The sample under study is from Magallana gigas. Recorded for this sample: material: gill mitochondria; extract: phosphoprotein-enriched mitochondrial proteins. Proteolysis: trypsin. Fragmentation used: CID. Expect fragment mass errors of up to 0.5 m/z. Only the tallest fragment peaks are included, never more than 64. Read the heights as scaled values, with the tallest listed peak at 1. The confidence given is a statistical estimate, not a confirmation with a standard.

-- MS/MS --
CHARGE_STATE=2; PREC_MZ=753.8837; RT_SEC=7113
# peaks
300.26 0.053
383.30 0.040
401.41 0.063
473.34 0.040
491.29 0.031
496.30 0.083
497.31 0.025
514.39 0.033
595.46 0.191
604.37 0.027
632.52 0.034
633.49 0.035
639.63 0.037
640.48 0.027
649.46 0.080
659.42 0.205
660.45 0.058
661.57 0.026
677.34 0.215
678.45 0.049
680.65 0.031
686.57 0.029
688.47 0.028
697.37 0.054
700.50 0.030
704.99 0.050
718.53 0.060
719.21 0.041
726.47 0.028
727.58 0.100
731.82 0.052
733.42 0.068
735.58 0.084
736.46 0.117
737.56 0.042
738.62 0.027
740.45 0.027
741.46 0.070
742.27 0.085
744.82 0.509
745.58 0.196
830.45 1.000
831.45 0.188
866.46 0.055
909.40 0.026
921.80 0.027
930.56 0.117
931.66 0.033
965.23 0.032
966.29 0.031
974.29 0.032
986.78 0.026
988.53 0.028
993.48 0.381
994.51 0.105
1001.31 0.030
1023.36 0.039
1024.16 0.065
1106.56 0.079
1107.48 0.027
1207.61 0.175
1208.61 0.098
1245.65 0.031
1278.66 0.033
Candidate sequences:
1) LWTLYPNLEDSR [confident]
Modified residues: none
Molecular formula: C69H103N17O21
Calculated mass: 1505.7514 Da
Error: +0.9 ppm
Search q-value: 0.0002
Residues whose order the peaks leave open: N7-D10, S11-R12
Explained peaks:
300.26  b2
383.30  b3-H2O
496.30  b4-H2O
497.31  b4-H2O M+1
514.39  b4
595.46  y10-H2O(2+)
604.37  y10(2+)
649.46  a5
659.42  b5-H2O
660.45  b5-H2O M+1
677.34  b5
678.45  b5 M+1
697.37  y11(2+)
733.42  y6
744.82  prec-H2O(2+)
830.45  y7
831.45  y7 M+1
993.48  y8
994.51  y8 M+1
1106.56  y9
1107.48  y9 M+1
1207.61  y10
1208.61  y10 M+1
1245.65  b10